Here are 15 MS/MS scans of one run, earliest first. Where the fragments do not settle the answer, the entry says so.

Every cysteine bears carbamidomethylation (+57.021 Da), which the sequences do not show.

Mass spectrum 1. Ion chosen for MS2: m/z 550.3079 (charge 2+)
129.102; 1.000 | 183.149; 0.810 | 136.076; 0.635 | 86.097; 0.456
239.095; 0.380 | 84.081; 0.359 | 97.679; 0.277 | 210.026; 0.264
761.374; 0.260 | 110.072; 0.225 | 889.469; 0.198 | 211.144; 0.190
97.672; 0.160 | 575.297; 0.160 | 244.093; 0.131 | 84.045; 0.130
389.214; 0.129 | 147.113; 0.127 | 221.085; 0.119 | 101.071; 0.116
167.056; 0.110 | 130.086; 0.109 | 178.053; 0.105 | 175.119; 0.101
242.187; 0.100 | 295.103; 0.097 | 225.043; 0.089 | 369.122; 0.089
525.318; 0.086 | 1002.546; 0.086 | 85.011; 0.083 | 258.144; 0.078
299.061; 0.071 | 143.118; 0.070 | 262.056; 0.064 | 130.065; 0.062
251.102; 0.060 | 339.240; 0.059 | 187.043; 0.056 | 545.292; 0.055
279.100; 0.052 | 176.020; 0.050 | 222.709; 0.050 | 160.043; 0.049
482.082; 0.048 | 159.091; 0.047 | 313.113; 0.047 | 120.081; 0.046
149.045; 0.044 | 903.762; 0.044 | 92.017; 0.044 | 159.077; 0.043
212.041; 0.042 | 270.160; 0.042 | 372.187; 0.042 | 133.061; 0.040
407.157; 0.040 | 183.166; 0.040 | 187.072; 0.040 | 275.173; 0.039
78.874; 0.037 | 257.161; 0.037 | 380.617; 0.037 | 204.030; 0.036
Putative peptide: PLKWWNQK [very strong]
Precursor error: +3.5 ppm | Explained intensity: 51%
Annotated peaks: y1 147.113, y2 275.173, y3 389.214, y4 575.297, y5 761.374, y6 889.469, y7 1002.546, b2 211.144, b3 339.240, b4 525.318, y1-H2O 129.102, y1-NH3 130.086, y2-H2O 257.161, y2-NH3 258.144, y3-NH3 372.187, a2 183.149, immonium Q-NH3 84.045, immonium K-NH3 84.081, immonium L/I 86.097, immonium Q 101.071, immonium W 159.091

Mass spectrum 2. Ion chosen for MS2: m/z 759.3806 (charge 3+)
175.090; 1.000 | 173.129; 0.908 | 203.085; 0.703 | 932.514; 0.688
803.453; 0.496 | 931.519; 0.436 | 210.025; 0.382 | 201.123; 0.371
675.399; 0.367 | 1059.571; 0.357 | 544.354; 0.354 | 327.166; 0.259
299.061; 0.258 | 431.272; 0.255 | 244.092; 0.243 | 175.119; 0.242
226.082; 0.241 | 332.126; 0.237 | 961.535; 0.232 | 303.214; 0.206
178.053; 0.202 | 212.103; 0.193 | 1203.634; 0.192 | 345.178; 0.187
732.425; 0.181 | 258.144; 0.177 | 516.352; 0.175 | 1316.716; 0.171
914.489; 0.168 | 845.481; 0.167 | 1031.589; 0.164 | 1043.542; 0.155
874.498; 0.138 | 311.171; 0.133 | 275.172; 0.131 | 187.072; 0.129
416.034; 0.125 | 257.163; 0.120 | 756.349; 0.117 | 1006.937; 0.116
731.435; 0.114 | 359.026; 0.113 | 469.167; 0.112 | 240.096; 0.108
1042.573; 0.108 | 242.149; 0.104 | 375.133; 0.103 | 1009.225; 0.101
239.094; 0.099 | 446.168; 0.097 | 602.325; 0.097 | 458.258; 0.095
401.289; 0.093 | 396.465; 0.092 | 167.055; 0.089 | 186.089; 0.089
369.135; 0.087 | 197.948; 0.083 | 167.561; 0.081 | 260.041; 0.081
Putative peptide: AMENPNVSKDDLSAATDKLQK selected as M+1 [very strong]
Explained intensity: 34%
Annotated peaks: y2 275.172, y4 516.352, y6 732.425, y7 803.453, y8 874.498, y9 961.535, b2 203.085, b3 332.126, b4 446.168, b7 756.349, y2-H2O 257.163, y2-NH3 258.144, a2 175.090, int. PNV 311.171, int. TDK-H2O 327.166, int. TDK 345.178, int. MEN 375.133, int. TDKL 458.258

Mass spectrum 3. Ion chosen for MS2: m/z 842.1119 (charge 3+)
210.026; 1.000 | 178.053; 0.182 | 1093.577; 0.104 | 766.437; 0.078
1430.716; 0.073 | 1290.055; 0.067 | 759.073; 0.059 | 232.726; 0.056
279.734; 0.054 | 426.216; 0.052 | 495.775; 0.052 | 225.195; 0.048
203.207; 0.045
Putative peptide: HQIGVRIDPAEVDPETGIAVGHGR selected as M+1 [weak]
Annotated peaks: y4 426.216, y8 766.437, y11 1093.577, b13 1430.716

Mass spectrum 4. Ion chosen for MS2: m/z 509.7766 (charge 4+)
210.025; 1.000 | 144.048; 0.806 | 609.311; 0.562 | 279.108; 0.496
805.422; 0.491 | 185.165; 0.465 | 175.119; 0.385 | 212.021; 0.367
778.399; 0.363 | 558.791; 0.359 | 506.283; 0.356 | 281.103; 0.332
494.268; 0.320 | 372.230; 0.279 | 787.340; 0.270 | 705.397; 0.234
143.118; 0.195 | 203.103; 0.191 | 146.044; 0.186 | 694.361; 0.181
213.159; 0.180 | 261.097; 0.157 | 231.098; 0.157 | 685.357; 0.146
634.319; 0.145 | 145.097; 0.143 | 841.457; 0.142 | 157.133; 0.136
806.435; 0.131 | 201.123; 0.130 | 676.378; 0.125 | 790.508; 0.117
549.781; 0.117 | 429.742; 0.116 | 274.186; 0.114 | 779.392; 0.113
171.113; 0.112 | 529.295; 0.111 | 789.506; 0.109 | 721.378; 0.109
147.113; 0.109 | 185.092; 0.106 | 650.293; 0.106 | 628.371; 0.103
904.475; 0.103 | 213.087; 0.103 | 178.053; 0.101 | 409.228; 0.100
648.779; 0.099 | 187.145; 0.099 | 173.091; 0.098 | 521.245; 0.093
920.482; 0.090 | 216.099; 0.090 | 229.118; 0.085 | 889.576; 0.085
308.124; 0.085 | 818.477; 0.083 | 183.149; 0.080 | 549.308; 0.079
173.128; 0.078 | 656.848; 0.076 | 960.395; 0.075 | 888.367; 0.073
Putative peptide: VKYGSLGLTEEDEALRVR selected as M+1 [very strong]
Explained intensity: 26%
Annotated peaks: y1 175.119, y2 274.186, y6 2+ 372.230, y7 2+ 429.742, y8 2+ 494.268, y9 2+ 558.791, y10 2+ 609.311, y12 2+ 694.361, y16 2+ 904.475, b7 705.397, b8 818.477, y7-NH3 841.457, y9-H2O 2+ 549.781, y11-H2O 2+ 656.848, y12-H2O 2+ 685.357, int. YGS 308.124

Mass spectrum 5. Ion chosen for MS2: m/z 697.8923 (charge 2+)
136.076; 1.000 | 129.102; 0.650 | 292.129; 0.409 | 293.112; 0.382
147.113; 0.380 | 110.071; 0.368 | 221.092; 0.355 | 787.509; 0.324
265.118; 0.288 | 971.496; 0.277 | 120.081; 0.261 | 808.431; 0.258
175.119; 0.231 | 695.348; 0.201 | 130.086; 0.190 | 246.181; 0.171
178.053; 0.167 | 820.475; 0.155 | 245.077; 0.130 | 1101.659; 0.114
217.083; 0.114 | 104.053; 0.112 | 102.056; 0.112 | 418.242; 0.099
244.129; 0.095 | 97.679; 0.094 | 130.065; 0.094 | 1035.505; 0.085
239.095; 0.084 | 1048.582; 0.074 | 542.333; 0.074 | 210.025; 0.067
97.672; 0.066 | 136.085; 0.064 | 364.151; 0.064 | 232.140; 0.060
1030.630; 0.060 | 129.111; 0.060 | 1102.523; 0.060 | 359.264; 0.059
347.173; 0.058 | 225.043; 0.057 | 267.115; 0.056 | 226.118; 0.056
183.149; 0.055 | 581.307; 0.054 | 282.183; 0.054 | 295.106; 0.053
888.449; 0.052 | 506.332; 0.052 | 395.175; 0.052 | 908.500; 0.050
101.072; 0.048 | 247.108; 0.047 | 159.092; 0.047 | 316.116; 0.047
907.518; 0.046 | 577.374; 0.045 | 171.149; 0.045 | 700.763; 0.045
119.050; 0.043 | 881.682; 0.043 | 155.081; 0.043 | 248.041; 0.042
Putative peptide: YEADKPLAFLVK selected as M+1 [very strong]
Explained intensity: 49%
Annotated peaks: y1 147.113, y2 246.181, y3 359.264, y4 506.332, y5 577.374, y7 787.509, y9 1030.630, y10 1101.659, b2 293.112, b3 364.151, b8 888.449, b9 1035.505, y1-H2O 129.102, y1-NH3 130.086, y10-H2O 2+ 542.333, a2 265.118, int. PLA 282.183, int. EAD 316.116, immonium E 102.056, immonium F 120.081, immonium Y 136.076

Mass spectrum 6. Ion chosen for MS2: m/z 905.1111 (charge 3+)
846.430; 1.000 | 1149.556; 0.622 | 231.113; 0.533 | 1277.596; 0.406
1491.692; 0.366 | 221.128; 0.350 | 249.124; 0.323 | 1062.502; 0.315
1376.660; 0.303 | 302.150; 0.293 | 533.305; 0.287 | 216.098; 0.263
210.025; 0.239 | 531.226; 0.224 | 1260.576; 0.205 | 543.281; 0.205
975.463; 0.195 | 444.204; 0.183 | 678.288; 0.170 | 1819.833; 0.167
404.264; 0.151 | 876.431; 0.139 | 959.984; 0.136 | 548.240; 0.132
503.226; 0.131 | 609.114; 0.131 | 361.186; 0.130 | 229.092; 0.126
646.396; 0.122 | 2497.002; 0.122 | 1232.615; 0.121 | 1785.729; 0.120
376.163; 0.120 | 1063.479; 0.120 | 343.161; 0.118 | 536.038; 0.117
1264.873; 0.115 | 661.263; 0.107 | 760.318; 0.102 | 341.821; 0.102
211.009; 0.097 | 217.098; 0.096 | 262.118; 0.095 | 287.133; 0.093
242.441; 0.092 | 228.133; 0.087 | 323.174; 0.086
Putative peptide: FTANNFVVTNIDVQSSEPTDEKTR selected as M+1 [very strong]
Explained intensity: 77%
Annotated peaks: y3 404.264, y4 533.305, y7 846.430, y8 975.463, y9 1062.502, y10 1149.556, y11 1277.596, y12 1376.660, y13 1491.692, y16 1819.833, y17 2+ 959.984, y22 2+ 1232.615, b2 249.124, b5 548.240, y11-NH3 1260.576, b2-H2O 231.113, b3-H2O 302.150, b5-NH3 531.226, b6-NH3 678.288, b8-NH3 876.431, a2 221.128, int. TN 216.098, int. NI 228.133, int. NN 229.092, int. NF 262.118, int. TAN 287.133, int. NID 343.161, int. NFV 361.186, int. NNF 376.163

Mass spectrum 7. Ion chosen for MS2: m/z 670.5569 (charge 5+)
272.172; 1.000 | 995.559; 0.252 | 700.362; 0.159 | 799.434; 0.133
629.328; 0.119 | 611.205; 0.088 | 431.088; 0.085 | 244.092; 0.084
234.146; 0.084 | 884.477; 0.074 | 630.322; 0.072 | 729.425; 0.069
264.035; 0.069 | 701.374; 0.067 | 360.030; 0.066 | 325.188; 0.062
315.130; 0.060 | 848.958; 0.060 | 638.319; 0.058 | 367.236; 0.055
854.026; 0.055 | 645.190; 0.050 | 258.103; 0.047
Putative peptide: TALHHQLLRPAVTEEAAGDAAAGAPVVALEDPR selected as M+2 [weak]
Annotated peaks: y2 272.172, y5 629.328, y6 700.362, y7 799.434, y9 995.559, b15 2+ 848.958, b16 2+ 884.477, int. AGD 244.092, int. AAGD 315.130, int. GAPV 325.188, int. APVV 367.236

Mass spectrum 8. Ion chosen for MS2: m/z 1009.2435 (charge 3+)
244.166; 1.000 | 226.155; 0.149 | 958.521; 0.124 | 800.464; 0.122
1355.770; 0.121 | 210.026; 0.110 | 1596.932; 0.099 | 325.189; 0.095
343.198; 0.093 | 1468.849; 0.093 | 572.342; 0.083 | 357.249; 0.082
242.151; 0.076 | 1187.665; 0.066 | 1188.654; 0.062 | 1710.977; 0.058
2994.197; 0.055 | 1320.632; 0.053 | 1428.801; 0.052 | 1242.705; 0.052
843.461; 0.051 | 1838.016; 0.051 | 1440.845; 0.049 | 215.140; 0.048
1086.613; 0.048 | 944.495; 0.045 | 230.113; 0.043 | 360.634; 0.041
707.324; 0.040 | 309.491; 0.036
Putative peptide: ITQISTRPPTFLLQLQTKKEESQLPK selected as M+1 [very strong]
Explained intensity: 77%
Annotated peaks: y2 244.166, y3 357.249, y5 572.342, y8 958.521, y9 1086.613, y10 1187.665, y12 1428.801, b2 215.140, b3 343.198, b7 800.464, b12 1355.770, b13 1468.849, b14 1596.932, y2-H2O 226.155, b3-H2O 325.189, int. TQ 230.113, int. QI 242.151

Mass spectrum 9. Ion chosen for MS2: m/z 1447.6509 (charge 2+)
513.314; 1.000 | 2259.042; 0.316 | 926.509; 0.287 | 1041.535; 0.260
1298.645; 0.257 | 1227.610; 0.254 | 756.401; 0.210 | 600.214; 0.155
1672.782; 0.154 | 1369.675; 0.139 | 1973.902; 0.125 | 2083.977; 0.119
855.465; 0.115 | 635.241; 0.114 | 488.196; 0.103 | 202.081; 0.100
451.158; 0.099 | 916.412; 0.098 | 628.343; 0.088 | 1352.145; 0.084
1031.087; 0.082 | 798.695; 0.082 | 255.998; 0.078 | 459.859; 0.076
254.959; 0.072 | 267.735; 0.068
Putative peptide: SNASGSMPSTSDVSSEAAWDAVQDPQLR selected as M+1 [strong]
Explained intensity: 78%
Annotated peaks: y4 513.314, y5 628.343, y6 756.401, y7 855.465, y8 926.509, y9 1041.535, y10 1227.610, y11 1298.645, y12 1369.675, y15 1672.782, y18 1973.902, y21 2259.042, b2 202.081, b7 635.241, int. PSTSD 488.196

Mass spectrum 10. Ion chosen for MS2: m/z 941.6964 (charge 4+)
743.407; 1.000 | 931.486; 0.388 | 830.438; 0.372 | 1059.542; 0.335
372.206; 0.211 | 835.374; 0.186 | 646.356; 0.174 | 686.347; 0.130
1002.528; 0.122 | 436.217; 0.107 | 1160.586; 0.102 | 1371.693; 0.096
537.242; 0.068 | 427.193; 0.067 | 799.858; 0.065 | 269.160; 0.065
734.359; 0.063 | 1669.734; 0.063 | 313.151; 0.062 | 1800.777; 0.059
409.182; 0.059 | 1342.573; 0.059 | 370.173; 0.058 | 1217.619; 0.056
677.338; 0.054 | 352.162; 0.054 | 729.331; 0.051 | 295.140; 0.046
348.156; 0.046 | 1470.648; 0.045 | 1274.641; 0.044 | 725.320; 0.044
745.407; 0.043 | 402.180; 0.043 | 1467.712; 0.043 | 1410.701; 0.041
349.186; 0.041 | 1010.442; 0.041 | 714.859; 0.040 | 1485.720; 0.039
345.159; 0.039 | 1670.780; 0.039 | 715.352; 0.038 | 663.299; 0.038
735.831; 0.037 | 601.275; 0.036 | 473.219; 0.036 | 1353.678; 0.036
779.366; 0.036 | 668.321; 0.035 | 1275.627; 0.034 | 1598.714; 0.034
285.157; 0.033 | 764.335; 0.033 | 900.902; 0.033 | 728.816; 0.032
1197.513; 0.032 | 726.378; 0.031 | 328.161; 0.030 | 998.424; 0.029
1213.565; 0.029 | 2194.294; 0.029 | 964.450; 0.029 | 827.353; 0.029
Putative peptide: AAAMGAQQEAHFEQQAM(ox)FAELGGPGGTGATSPPLSSSR selected as M+2 [strong]
Explained intensity: 81%
Annotated peaks: y3 349.186, y4 436.217, y6 646.356, y7 743.407, y7 2+ 372.206, y8 830.438, y9 931.486, y10 1002.528, y11 1059.542, y12 1160.586, y13 1217.619, y14 1274.641, y15 1371.693, y15 2+ 686.347, y16 2+ 714.859, y17 1485.720, b4 345.159, b5 402.180, b6 473.219, b7 601.275, b8 729.331, b12 1213.565, b13 1342.573, b14 1470.648, b14 2+ 735.831, b15 1598.714, b15 2+ 799.858, b16 1669.734, b16 2+ 835.374, y7-NH3 726.378, y15-H2O 1353.678, y15-H2O 2+ 677.338, y16-H2O 1410.701, y17-H2O 1467.712, y17-H2O 2+ 734.359, int. PGGT 313.151, int. AQQ 328.161, int. FAE 348.156, int. PGGTG 370.173

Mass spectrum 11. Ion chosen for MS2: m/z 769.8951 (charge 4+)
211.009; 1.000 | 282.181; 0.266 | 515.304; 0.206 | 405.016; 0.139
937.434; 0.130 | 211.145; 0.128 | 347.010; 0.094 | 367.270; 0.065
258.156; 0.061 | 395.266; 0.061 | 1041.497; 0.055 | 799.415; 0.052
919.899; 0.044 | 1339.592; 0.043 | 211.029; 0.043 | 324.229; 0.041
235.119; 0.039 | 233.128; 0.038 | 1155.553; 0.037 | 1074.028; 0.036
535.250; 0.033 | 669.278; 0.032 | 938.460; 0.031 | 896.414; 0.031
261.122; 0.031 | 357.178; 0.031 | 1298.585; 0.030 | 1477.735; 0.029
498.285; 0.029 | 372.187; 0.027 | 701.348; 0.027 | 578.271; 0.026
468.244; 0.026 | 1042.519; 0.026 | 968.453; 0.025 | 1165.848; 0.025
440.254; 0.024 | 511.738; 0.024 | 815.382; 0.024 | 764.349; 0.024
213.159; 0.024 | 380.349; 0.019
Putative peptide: APLLGDAKYGGESAFPHSLSLFWDPSRR selected as M+2 [weak]
Annotated peaks: y4 515.304, y4 2+ 258.156, y13 2+ 799.415, b3 282.181, b4 395.266, b15 1477.735, a4 367.270, int. PLL 324.229, int. LGDA 357.178, int. GDAK 372.187

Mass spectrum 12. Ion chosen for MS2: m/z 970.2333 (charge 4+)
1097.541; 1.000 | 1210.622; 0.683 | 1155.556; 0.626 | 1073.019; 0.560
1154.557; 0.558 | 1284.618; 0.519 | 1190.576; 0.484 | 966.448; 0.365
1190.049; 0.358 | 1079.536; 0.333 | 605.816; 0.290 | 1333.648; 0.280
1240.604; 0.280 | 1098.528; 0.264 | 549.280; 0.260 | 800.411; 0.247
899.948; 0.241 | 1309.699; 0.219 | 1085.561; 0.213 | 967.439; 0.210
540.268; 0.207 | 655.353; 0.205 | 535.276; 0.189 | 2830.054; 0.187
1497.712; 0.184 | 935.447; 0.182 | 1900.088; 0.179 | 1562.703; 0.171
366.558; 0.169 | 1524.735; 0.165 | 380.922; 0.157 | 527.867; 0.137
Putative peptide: GTGAAMHSIASLIVSTAYSSTAAQSVTNHSRDCPVLSK selected as M+2 [strong]
Explained intensity: 62%
Annotated peaks: y14 2+ 800.411, y16 2+ 899.948, y17 2+ 935.447, y20 2+ 1073.019, y21 2+ 1154.557, y22 2+ 1190.049, y23 2+ 1240.604, y25 2+ 1333.648, b12 1097.541, b12 2+ 549.280, b13 1210.622, b13 2+ 605.816, b14 1309.699, b14 2+ 655.353, b11-H2O 966.448, b12-H2O 1079.536, b12-H2O 2+ 540.268

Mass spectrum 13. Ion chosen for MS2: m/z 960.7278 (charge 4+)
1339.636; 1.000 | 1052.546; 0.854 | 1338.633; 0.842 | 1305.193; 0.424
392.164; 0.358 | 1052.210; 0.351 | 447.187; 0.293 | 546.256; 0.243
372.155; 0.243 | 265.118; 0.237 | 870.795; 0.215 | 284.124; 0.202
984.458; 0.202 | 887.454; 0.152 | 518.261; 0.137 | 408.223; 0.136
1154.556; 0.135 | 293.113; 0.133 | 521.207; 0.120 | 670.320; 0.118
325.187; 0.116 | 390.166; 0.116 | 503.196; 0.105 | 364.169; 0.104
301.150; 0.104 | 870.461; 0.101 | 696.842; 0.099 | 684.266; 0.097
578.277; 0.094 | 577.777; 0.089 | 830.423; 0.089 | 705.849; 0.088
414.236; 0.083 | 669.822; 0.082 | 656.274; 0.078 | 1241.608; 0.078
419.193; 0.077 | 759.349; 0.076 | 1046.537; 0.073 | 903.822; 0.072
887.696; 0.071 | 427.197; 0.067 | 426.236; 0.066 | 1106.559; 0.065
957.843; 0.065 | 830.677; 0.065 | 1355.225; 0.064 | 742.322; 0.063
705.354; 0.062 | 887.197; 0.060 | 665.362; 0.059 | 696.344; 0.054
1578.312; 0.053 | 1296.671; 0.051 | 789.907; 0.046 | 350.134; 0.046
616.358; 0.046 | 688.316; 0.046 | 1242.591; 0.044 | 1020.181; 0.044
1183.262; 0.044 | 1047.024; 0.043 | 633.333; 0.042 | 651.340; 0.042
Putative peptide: EYPMYPGEYVPAGHNTLSSLRDELRSDLTAQSLK selected as M+2 [weak]
Annotated peaks: y11 2+ 616.358, y24 2+ 1305.193, y24 3+ 870.461, y26 3+ 957.843, y29 3+ 1052.210, y30 3+ 1106.559, y32 4+ 887.197, b2 293.113, b3 390.166, b4 521.207, b5 684.266, y24-NH3 2+ 1296.671, b3-H2O 372.155, b4-H2O 503.196, a2 265.118, a5 656.274, int. PGE 284.124, int. TAQ 301.150, int. VPAG 325.187, int. GEY 350.134, int. YPM 392.164, int. LTAQ 414.236, int. YPGE 447.187, int. PGEYV 546.256, y24 3+ iso1 870.795, y32 4+ iso1 887.454, y29 3+ iso1 1052.546

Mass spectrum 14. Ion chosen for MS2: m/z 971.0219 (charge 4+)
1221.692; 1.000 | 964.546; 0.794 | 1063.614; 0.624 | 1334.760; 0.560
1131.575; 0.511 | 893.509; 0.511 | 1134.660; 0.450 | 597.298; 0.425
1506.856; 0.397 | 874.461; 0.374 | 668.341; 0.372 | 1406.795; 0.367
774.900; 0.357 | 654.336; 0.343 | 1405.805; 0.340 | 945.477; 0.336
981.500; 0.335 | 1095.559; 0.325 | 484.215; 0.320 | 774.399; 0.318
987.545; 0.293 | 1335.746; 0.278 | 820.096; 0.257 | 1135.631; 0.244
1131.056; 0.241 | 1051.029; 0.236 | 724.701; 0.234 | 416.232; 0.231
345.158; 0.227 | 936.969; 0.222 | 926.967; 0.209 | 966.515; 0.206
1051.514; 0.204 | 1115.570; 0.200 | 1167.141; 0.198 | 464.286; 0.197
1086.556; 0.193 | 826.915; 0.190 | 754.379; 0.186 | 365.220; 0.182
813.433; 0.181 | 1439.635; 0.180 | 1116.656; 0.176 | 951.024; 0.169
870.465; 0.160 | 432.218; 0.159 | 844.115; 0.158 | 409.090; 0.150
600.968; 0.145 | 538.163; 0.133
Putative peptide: TTSGHIAPRPLSSQNPSSAAASAALTALSAVATAKEVFAK selected as M+1 [strong]
Explained intensity: 65%
Annotated peaks: y3 365.220, y4 464.286, y8 893.509, y9 964.546, y10 1063.614, y11 1134.660, y12 1221.692, y13 1334.760, y14 1405.805, y15 1506.856, y25 2+ 1167.141, b5 484.215, b6 597.298, b7 668.341, b15 2+ 774.399, b19 2+ 945.477, b20 3+ 654.336, b23 2+ 1095.559, b24 2+ 1131.056, b24 3+ 754.379, y21-NH3 2+ 987.545, b19-NH3 2+ 936.969, b22-H2O 2+ 1051.029, b22-NH3 2+ 1051.514, b23-H2O 2+ 1086.556, p-NH3 4+ 966.515, b15 2+ iso1 774.900

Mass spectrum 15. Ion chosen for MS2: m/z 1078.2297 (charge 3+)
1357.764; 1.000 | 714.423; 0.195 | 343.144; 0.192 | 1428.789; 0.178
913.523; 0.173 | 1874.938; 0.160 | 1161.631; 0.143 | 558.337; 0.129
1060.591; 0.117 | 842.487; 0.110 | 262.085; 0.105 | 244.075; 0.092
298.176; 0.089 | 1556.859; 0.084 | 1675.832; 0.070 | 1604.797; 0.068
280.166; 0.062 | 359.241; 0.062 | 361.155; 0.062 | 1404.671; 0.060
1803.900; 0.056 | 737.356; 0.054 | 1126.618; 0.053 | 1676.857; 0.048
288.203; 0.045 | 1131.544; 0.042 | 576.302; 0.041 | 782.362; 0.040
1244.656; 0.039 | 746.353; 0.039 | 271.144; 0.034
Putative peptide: CTVTDTATVREGLSIAQAPVTFAQGVAQAIR selected as M+1 [very strong]
Explained intensity: 92%
Annotated peaks: y2 288.203, y3 359.241, y5 558.337, y7 714.423, y8 842.487, y9 913.523, y10 1060.591, y11 1161.631, y13 1357.764, y14 1428.789, y15 1556.859, b2 262.085, b3 361.155, b13 1404.671, b14 2+ 746.353, b15 1604.797, b16 1675.832, b17 1803.900, b18 1874.938, b2-H2O 244.075, b3-H2O 343.144, b14-H2O 2+ 737.356, int. PVT-H2O 280.166, int. PVT 298.176

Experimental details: The study's record names Leishmania tarentolae and Trypanosoma cruzi cruzi. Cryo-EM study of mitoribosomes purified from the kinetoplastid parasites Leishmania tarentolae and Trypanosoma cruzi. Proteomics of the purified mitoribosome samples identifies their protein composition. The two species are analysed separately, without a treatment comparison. Proteins were subjected to digestion with trypsin. Recorded with HCD fragmentation (instrument: Q Exactive).